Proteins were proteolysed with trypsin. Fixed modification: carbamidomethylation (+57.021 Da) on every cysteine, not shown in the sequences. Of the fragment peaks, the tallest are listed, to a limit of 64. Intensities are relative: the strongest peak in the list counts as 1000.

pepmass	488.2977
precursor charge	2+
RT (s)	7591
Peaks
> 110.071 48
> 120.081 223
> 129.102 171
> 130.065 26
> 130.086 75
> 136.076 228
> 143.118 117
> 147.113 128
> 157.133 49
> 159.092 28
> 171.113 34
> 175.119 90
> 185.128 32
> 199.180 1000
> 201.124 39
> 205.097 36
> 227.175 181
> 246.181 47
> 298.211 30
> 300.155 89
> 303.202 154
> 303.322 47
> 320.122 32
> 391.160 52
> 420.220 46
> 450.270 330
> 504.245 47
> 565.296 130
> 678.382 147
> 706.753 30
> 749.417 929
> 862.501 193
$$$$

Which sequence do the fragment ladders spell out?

With a charge of 2+, the precursor at m/z 488.2977 amounts to 974.581 Da as a neutral molecule.

From the C-terminus, the y series, with water plus one proton (19.018) as its origin:
y1 147.113: +128.095 = K
y2 246.181: +99.068 = V
y3 303.202: +57.021 = G
y4 450.270: +147.068 = F
y5 565.296: +115.026 = D
y6 678.382: +113.086 = L/I
y7 749.417: +71.035 = A
y8 862.501: +113.084 = L/I
The gap from the last y ion to the whole peptide (MH+) is 113.09, which corresponds to L/I

b series | from N-terminus | start H+ (1.007):
b2 227.175: +226.168 = possibly L/I + L/I
b3 298.211: +71.036 = A

Match: IIALDFGVK, calculated mass 974.580 Da. Note that the steps do not separate L from I.

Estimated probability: 99%
Annotation: 120.081 imm(F), 129.102 y1-H2O, 130.086 y1-NH3, 147.113 y1, 157.133 internal IA-CO, 185.128 internal IA, 199.180 a2, 205.097 internal FG, 227.175 b2, 246.181 y2, 298.211 b3, 300.155 internal ALD, 303.202 y3, 320.122 internal DFG, 450.270 y4, 565.296 y5, 678.382 y6, 749.417 y7, 862.501 y8